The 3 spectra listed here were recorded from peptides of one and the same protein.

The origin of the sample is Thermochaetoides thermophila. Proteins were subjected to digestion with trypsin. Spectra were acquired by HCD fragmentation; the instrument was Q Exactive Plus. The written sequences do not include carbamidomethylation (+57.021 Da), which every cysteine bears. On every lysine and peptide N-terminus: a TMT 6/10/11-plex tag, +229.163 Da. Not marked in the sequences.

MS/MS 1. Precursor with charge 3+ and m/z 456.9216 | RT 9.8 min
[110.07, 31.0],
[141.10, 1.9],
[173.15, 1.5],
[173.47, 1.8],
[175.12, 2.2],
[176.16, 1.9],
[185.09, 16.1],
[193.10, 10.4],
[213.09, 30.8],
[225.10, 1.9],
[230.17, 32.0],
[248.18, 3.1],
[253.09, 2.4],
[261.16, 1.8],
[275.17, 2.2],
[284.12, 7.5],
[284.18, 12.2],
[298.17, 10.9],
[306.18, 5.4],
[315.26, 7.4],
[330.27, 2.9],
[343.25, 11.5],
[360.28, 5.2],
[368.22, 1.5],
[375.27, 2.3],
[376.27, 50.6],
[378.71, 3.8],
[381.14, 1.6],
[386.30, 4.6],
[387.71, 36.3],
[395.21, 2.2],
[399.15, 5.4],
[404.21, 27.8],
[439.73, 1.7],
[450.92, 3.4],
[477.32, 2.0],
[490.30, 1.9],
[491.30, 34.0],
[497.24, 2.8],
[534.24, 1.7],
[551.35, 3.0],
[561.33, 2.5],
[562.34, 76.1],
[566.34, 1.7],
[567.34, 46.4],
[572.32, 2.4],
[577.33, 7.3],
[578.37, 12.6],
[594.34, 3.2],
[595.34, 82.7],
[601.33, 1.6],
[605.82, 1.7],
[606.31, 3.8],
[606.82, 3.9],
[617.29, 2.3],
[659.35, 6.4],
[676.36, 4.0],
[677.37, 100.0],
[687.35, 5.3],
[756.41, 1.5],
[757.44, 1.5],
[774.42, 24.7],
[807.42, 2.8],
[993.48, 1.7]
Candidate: IDHPDADK, 99%
Marked peaks:
[110.07, 31.0] "imm. H",
[141.10, 1.9] "?",
[173.15, 1.5] "?",
[173.47, 1.8] "?",
[175.12, 2.2] "?",
[176.16, 1.9] "?",
[185.09, 16.1] "PD-CO internal",
[193.10, 10.4] "?",
[213.09, 30.8] "PD internal",
[225.10, 1.9] "DH-CO internal",
[230.17, 32.0] "tag ion",
[248.18, 3.1] "?",
[253.09, 2.4] "DH internal",
[261.16, 1.8] "?",
[275.17, 2.2] "?",
[284.12, 7.5] "PDA internal",
[284.18, 12.2] "?",
[298.17, 10.9] "b3^2",
[306.18, 5.4] "?",
[315.26, 7.4] "a1",
[330.27, 2.9] "?",
[343.25, 11.5] "b1",
[360.28, 5.2] "?",
[368.22, 1.5] "?",
[375.27, 2.3] "?",
[376.27, 50.6] "y1",
[378.71, 3.8] "y5-H2O^2",
[381.14, 1.6] "?",
[386.30, 4.6] "?",
[387.71, 36.3] "y5^2",
[395.21, 2.2] "b5-H2O^2",
[399.15, 5.4] "PDAD internal",
[404.21, 27.8] "b5^2",
[439.73, 1.7] "b6^2",
[450.92, 3.4] "p-H2O^3",
[477.32, 2.0] "?",
[490.30, 1.9] "?",
[491.30, 34.0] "y2",
[497.24, 2.8] "b7^2",
[534.24, 1.7] "?",
[551.35, 3.0] "?",
[561.33, 2.5] "?",
[562.34, 76.1] "y3",
[566.34, 1.7] "?",
[567.34, 46.4] "a3",
[572.32, 2.4] "?",
[577.33, 7.3] "b3-H2O",
[578.37, 12.6] "?",
[594.34, 3.2] "?",
[595.34, 82.7] "b3",
[601.33, 1.6] "?",
[605.82, 1.7] "?",
[606.31, 3.8] "?",
[606.82, 3.9] "?",
[617.29, 2.3] "?",
[659.35, 6.4] "y4-H2O",
[676.36, 4.0] "?",
[677.37, 100.0] "y4",
[687.35, 5.3] "?",
[756.41, 1.5] "y5-H2O",
[757.44, 1.5] "?",
[774.42, 24.7] "y5",
[807.42, 2.8] "b5",
[993.48, 1.7] "b7"

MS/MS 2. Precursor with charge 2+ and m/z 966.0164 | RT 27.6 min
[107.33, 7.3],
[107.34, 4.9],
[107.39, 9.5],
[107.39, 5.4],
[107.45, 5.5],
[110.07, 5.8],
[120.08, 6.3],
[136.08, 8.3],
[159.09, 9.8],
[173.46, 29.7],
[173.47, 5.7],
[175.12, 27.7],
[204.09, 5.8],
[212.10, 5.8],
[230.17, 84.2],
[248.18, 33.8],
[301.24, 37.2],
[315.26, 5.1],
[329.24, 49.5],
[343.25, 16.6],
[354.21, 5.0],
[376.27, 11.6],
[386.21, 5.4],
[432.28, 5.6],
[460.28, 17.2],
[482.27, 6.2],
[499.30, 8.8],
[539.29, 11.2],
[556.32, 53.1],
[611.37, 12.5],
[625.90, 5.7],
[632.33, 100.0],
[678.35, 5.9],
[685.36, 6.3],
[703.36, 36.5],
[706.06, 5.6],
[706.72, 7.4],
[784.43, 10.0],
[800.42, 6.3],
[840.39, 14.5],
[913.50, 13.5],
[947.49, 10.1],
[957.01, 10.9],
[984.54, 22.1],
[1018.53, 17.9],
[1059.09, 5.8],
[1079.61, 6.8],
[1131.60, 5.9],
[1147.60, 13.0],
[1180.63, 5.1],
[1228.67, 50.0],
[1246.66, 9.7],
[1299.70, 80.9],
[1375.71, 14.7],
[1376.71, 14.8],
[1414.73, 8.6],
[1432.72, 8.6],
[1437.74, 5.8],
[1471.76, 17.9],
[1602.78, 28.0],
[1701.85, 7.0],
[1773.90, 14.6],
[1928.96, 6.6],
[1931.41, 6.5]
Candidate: VMGDAPIAYVEGPGGIR, 99%
Marked peaks:
[107.33, 7.3] "?",
[107.34, 4.9] "?",
[107.39, 9.5] "?",
[107.39, 5.4] "?",
[107.45, 5.5] "?",
[110.07, 5.8] "?",
[120.08, 6.3] "?",
[136.08, 8.3] "imm. Y",
[159.09, 9.8] "?",
[173.46, 29.7] "?",
[173.47, 5.7] "?",
[175.12, 27.7] "y1",
[204.09, 5.8] "?",
[212.10, 5.8] "GPG internal",
[230.17, 84.2] "tag ion",
[248.18, 33.8] "?",
[301.24, 37.2] "a1",
[315.26, 5.1] "?",
[329.24, 49.5] "b1",
[343.25, 16.6] "?",
[354.21, 5.0] "?",
[376.27, 11.6] "?",
[386.21, 5.4] "?",
[432.28, 5.6] "a2",
[460.28, 17.2] "b2",
[482.27, 6.2] "y5-NH3",
[499.30, 8.8] "y5",
[539.29, 11.2] "y6-NH3",
[556.32, 53.1] "y6",
[611.37, 12.5] "?",
[625.90, 5.7] "?",
[632.33, 100.0] "b4",
[678.35, 5.9] "?",
[685.36, 6.3] "y7",
[703.36, 36.5] "b5",
[706.06, 5.6] "?",
[706.72, 7.4] "?",
[784.43, 10.0] "y8",
[800.42, 6.3] "b6",
[840.39, 14.5] "?",
[913.50, 13.5] "b7",
[947.49, 10.1] "y9",
[957.01, 10.9] "p-H2O^2",
[984.54, 22.1] "b8",
[1018.53, 17.9] "y10",
[1059.09, 5.8] "?",
[1079.61, 6.8] "?",
[1131.60, 5.9] "?",
[1147.60, 13.0] "b9",
[1180.63, 5.1] "?",
[1228.67, 50.0] "y12",
[1246.66, 9.7] "b10",
[1299.70, 80.9] "y13",
[1375.71, 14.7] "b11",
[1376.71, 14.8] "b11 iso1",
[1414.73, 8.6] "y14",
[1432.72, 8.6] "b12",
[1437.74, 5.8] "?",
[1471.76, 17.9] "y15",
[1602.78, 28.0] "y16",
[1701.85, 7.0] "?",
[1773.90, 14.6] "?",
[1928.96, 6.6] "?",
[1931.41, 6.5] "?"

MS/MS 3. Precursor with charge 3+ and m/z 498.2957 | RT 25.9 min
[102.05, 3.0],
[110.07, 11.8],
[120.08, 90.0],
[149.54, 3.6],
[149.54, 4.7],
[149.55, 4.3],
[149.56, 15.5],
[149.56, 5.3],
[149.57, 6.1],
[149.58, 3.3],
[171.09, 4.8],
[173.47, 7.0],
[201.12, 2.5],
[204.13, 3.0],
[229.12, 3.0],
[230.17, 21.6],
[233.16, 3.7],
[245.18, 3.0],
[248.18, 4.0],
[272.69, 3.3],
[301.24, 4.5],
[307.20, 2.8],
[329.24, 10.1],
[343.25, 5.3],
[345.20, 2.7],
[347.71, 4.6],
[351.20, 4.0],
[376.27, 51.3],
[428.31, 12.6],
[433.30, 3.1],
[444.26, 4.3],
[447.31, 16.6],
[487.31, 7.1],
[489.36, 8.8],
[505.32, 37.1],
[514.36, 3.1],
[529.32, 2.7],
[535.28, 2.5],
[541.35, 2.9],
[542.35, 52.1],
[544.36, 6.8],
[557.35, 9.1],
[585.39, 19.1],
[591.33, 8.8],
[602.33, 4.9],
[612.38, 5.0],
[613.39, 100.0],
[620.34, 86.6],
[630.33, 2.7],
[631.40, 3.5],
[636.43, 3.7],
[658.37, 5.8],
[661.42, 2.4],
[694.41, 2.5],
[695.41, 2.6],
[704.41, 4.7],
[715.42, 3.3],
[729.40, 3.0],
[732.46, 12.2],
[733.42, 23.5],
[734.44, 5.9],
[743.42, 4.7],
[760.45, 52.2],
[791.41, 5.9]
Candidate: VVNAFIDEK, 99%
Marked peaks:
[102.05, 3.0] "imm. E",
[110.07, 11.8] "?",
[120.08, 90.0] "imm. F",
[149.54, 3.6] "?",
[149.54, 4.7] "?",
[149.55, 4.3] "?",
[149.56, 15.5] "?",
[149.56, 5.3] "?",
[149.57, 6.1] "?",
[149.58, 3.3] "?",
[171.09, 4.8] "?",
[173.47, 7.0] "?",
[201.12, 2.5] "ID-CO internal",
[204.13, 3.0] "?",
[229.12, 3.0] "ID internal",
[230.17, 21.6] "tag ion",
[233.16, 3.7] "?",
[245.18, 3.0] "?",
[248.18, 4.0] "?",
[272.69, 3.3] "?",
[301.24, 4.5] "a1",
[307.20, 2.8] "?",
[329.24, 10.1] "b1",
[343.25, 5.3] "?",
[345.20, 2.7] "?",
[347.71, 4.6] "?",
[351.20, 4.0] "?",
[376.27, 51.3] "y1",
[428.31, 12.6] "b2",
[433.30, 3.1] "?",
[444.26, 4.3] "?",
[447.31, 16.6] "?",
[487.31, 7.1] "y2-H2O",
[489.36, 8.8] "?",
[505.32, 37.1] "y2",
[514.36, 3.1] "a3",
[529.32, 2.7] "?",
[535.28, 2.5] "?",
[541.35, 2.9] "?",
[542.35, 52.1] "b3",
[544.36, 6.8] "?",
[557.35, 9.1] "?",
[585.39, 19.1] "a4",
[591.33, 8.8] "?",
[602.33, 4.9] "y3-H2O",
[612.38, 5.0] "?",
[613.39, 100.0] "b4",
[620.34, 86.6] "y3",
[630.33, 2.7] "?",
[631.40, 3.5] "?",
[636.43, 3.7] "?",
[658.37, 5.8] "?",
[661.42, 2.4] "?",
[694.41, 2.5] "?",
[695.41, 2.6] "?",
[704.41, 4.7] "?",
[715.42, 3.3] "y4-H2O",
[729.40, 3.0] "?",
[732.46, 12.2] "a5",
[733.42, 23.5] "y4",
[734.44, 5.9] "?",
[743.42, 4.7] "b5-NH3",
[760.45, 52.2] "b5",
[791.41, 5.9] "?"

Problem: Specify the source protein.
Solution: Putative GTP-binding protein (CTHT_0052700, G0SDR3, Chaetomium thermophilum).

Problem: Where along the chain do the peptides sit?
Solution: VVNAFIDEK (212-220), IDHPDADK (230-237), VMGDAPIAYVEGPGGIR (380-396).

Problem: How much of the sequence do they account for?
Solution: 8% coverage, from 34 of 417 residues.